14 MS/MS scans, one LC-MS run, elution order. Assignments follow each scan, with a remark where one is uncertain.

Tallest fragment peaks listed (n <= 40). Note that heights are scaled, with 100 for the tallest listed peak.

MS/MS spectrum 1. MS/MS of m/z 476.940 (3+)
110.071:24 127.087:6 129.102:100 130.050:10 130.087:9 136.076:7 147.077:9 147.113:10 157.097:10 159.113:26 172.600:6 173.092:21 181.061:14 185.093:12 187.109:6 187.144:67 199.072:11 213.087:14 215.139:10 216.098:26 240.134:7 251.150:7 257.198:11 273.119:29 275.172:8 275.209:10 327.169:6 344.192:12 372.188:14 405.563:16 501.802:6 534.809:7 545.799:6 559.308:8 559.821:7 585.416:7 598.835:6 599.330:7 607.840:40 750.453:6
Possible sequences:
- TLPDTEKQIKKQ | very likely, 90%
Fragment assignments:
  130.050 y1-NH3
  147.077 y1
  187.144 a2
  215.139 b2
  275.172 y2
  405.563 y10^3
  501.802 y8^2
  598.835 y10-H2O^2
  599.330 y10-NH3^2
  607.840 y10^2

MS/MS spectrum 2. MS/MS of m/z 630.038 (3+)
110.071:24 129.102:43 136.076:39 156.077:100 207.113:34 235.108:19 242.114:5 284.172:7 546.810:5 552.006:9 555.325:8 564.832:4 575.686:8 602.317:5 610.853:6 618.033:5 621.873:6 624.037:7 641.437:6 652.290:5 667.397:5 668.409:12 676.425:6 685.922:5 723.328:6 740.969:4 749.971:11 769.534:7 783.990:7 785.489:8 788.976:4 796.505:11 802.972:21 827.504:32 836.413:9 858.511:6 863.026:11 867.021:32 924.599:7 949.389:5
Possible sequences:
- YASSKDAIKKKLTGIKH | near certain, 99%
Fragment assignments:
  110.071 H immonium
  136.076 Y immonium
  156.077 y1
  207.113 a2
  235.108 b2
  284.172 y2
  546.810 b10^2
  552.006 y15^3
  555.325 y5
  575.686 y16^3
  610.853 b11^2
  624.037 p-H2O^3
  652.290 b6
  667.397 b12^2
  668.409 y6
  676.425 y12^2
  723.328 b7
  783.990 y14^2
  796.505 y7
  802.972 b15^2
  827.504 y15^2
  836.413 b8
  858.511 b16-NH3^2
  863.026 y16^2
  867.021 b16^2
  924.599 y8

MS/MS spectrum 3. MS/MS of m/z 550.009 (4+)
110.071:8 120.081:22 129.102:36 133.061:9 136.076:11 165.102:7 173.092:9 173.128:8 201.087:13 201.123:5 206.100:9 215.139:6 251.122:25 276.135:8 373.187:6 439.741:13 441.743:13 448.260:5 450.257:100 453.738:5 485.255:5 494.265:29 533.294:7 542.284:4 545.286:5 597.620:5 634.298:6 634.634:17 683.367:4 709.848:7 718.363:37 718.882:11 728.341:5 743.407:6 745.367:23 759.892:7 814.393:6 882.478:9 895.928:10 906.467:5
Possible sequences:
- MFQYDSTHGKFHGTVKAEN | toss-up, 60%
Fragment assignments:
  110.071 H immonium
  120.081 F immonium
  133.061 y1
  136.076 Y immonium
  251.122 a2
  597.620 y16^3
  814.393 y15^2
  895.928 y16^2

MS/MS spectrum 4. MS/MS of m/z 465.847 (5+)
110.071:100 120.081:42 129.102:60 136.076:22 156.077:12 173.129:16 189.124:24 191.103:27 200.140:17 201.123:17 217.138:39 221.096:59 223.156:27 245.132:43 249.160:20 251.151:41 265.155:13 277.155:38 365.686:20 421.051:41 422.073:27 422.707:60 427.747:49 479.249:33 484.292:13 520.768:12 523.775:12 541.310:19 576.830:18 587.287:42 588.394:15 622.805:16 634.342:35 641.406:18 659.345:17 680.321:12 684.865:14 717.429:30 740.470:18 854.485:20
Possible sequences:
- HLGSTPHNLTDANIHELARKT | near certain, 99%
Fragment assignments:
  110.071 H immonium
  223.156 a2
  251.151 b2
  365.686 b7^2
  422.707 b8^2
  427.747 y7^2
  479.249 b9^2
  484.292 y8^2
  520.768 b10-H2O^2
  541.310 y9^2
  576.830 y10^2
  587.287 b11^2
  622.805 b12^2
  634.342 y11^2
  684.865 y12^2
  717.429 y6
  854.485 y7

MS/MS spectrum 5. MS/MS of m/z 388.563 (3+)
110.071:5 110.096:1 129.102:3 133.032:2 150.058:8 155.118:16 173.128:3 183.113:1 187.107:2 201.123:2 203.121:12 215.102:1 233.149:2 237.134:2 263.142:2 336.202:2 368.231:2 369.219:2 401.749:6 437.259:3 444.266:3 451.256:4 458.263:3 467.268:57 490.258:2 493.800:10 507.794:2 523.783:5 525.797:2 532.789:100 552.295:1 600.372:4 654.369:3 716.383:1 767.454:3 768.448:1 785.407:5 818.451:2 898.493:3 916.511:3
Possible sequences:
- LDVVHPAAKTL | very likely, 90%
Fragment assignments:
  110.071 H immonium
  201.123 a2
  233.149 y2
  369.219 y7^2
  507.794 b10-H2O^2
  525.797 y10^2
  600.372 y6

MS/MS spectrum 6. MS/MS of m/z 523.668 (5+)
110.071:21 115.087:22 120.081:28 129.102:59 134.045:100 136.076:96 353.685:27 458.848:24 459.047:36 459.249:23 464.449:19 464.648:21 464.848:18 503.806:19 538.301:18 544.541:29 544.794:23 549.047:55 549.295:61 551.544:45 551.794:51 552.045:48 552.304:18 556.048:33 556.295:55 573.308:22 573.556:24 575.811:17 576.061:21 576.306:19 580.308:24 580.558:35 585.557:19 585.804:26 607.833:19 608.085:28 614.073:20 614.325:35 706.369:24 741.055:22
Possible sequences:
- ERSVPHLQKVFDRYKSYSPYD | toss-up, 60%
Fragment assignments:
  110.071 H immonium
  120.081 F immonium
  134.045 y1
  136.076 Y immonium
  353.685 b6^2
  538.301 b9^2
  706.369 b6
  741.055 b18^3

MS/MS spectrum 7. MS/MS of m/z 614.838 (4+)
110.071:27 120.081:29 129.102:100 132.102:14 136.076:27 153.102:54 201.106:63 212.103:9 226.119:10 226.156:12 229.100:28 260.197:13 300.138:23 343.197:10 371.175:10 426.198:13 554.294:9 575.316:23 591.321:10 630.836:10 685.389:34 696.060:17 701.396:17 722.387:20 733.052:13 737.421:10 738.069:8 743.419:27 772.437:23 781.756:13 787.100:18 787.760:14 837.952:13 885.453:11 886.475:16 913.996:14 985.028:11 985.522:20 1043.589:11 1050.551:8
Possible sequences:
- PMAAPKVRFMTKIYHPNVDKL | very likely, 90%
Fragment assignments:
  110.071 H immonium
  120.081 F immonium
  132.102 y1
  136.076 Y immonium
  201.106 a2
  212.103 internal PN
  226.156 internal PK
  229.100 b2
  260.197 y2
  300.138 b3
  343.197 y6^2
  371.175 b4
  426.198 internal PNVD
  554.294 internal PNVDK
  591.321 b15^3
  685.389 y6
  696.060 y17^3
  733.052 b19^3
  743.419 y19^3
  787.100 y20^3
  886.475 b15^2
  1043.589 y17^2

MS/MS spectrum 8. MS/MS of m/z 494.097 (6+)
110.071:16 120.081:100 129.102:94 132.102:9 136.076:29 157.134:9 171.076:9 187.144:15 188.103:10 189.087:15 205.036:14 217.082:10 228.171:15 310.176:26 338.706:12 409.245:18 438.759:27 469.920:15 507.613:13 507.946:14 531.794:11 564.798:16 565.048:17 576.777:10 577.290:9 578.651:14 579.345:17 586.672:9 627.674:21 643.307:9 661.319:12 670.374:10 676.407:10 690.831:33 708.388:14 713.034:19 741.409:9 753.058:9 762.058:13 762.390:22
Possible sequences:
- SEEHLKQHYIDLKDRPFFPGLVKY | very likely, 90%
Fragment assignments:
  110.071 H immonium
  120.081 F immonium
  136.076 Y immonium
  189.087 a2
  217.082 b2
  228.171 internal VK
  310.176 y2
  338.706 y6^2
  409.245 y3
  576.777 b9^2
  579.345 y5
  676.407 y6
  690.831 b11^2
  713.034 b17^3
  762.058 b18^3
  762.390 b18^3 isotope

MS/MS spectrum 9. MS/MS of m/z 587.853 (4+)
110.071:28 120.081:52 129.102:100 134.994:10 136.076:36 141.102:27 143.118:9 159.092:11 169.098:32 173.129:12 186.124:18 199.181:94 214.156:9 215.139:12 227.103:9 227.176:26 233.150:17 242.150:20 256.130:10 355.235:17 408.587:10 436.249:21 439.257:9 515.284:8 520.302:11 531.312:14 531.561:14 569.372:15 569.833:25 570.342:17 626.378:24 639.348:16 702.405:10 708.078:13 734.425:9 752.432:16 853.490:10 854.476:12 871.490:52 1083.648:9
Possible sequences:
- IIPASTGAAKAVGKVIPELNGKLT | toss-up, 60%
Fragment assignments:
  199.181 a2
  215.139 y2-H2O
  227.176 b2
  233.150 y2
  256.130 internal PAS
  436.249 y8^2
  439.257 internal VIPE
  515.284 y5-NH3
  531.312 y22^4
  531.561 y22^4 isotope
  639.348 internal PELNGK
  708.078 y22^3
  871.490 y8
  1083.648 y10

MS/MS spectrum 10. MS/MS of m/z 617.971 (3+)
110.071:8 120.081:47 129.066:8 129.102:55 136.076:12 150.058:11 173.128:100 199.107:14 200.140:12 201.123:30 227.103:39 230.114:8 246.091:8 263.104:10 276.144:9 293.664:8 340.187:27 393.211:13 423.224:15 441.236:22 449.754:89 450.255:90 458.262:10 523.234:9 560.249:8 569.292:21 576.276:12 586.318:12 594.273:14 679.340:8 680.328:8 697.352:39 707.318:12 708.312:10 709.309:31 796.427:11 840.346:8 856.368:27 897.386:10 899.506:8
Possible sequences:
- TVPELTQQVFDAKNMM | very likely, 90%
Fragment assignments:
  120.081 F immonium
  150.058 y1
  173.128 a2
  201.123 b2
  340.187 internal PEL
  441.236 internal PELT
  523.234 y4
  569.292 internal PELTQ
  594.273 y5
  697.352 internal PELTQQ
  856.368 y7

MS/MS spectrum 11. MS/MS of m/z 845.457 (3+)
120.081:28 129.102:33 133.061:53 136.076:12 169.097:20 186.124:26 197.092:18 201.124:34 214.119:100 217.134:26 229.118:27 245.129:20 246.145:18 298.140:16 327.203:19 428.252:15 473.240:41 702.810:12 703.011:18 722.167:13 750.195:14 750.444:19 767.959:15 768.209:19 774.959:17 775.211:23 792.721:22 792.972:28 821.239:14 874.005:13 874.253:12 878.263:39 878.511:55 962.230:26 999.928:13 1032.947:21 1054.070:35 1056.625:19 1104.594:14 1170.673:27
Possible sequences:
- VNITPAEVGVLVGKDRSSFYVNGL | toss-up, 60%
Fragment assignments:
  120.081 F immonium
  136.076 Y immonium
  186.124 a2
  197.092 b2-NH3
  214.119 b2
  298.140 internal PAE
  327.203 b3
  428.252 b4
  1054.070 y20^2
  1104.594 y21^2

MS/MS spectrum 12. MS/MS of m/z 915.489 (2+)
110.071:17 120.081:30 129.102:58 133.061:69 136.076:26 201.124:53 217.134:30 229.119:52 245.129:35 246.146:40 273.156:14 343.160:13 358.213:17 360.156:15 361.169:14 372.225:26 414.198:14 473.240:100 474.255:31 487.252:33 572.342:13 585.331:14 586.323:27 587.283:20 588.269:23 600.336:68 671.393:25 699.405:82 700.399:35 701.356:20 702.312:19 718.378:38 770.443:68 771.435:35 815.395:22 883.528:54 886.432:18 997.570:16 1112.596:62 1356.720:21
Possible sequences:
- SGKVDIVAINDPFIDLN | near certain, 99%
Fragment assignments:
  120.081 F immonium
  133.061 y1
  217.134 internal PF-CO
  229.119 y2-NH3
  245.129 internal PF
  246.146 y2
  273.156 b3
  343.160 y3-H2O
  358.213 internal PFI
  360.156 internal DPF
  361.169 y3
  372.225 b4
  414.198 internal AIND
  473.240 internal DPFI
  474.255 y4
  487.252 b5
  572.342 a6
  586.323 internal PFIDL
  600.336 b6
  699.405 b7
  701.356 y6-NH3
  718.378 y6
  770.443 b8
  815.395 y7-H2O
  883.528 b9
  997.570 b10
  1112.596 b11
  1356.720 b13

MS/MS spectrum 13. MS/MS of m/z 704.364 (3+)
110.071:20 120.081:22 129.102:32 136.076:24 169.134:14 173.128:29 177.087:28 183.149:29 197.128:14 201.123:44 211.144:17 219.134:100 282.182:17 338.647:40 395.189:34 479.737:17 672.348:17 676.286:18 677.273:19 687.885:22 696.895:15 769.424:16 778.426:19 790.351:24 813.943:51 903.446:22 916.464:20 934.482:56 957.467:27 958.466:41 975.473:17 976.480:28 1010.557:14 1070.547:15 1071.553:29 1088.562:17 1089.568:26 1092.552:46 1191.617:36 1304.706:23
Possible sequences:
- QMEAPHIIVGTPGRVFDML | toss-up, 60%
Fragment assignments:
  110.071 H immonium
  120.081 F immonium
  338.647 b6-H2O^2
  395.189 b7-H2O^2
  672.348 internal PGRVFD
  676.286 b6-H2O
  677.273 b6-NH3
  769.424 y14-NH3^2
  790.351 b7-NH3
  903.446 b8-NH3
  916.464 y8-H2O
  934.482 y8
  1092.552 y10
  1191.617 y11
  1304.706 y12

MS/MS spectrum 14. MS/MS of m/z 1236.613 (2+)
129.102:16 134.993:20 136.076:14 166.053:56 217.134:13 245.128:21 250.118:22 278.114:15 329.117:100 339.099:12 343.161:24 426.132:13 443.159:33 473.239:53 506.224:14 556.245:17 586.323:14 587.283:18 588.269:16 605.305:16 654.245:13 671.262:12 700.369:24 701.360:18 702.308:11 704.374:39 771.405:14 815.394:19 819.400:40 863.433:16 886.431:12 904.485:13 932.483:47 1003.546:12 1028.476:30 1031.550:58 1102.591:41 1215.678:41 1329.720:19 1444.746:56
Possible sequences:
- AFNSGKVDIVAINDPFIDLNYM(+15.99) | near certain, 99%
Fragment assignments:
  136.076 Y immonium
  166.053 y1
  217.134 internal PF-CO
  245.128 internal PF
  250.118 internal NY-CO
  278.114 internal NY
  329.117 y2
  343.161 internal IND
  426.132 y3-NH3
  443.159 y3
  473.239 internal DPFI
  506.224 internal DLNY
  556.245 y4
  586.323 internal PFIDL
  605.305 b6
  654.245 y5-NH3
  700.369 internal PFIDLN
  704.374 b7
  771.405 b15^2
  819.400 b8
  904.485 a9
  932.483 b9
  1028.476 y8
  1031.550 b10
  1102.591 b11
  1215.678 b12
  1329.720 b13
  1444.746 b14

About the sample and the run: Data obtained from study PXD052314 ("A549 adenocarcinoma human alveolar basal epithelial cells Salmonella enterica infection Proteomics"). Species in the dataset: Escherichia coli and Homo sapiens. The peptides under study were measured in the absence of a protease digestion step. Acquisition: HCD on Orbitrap Exploris 480.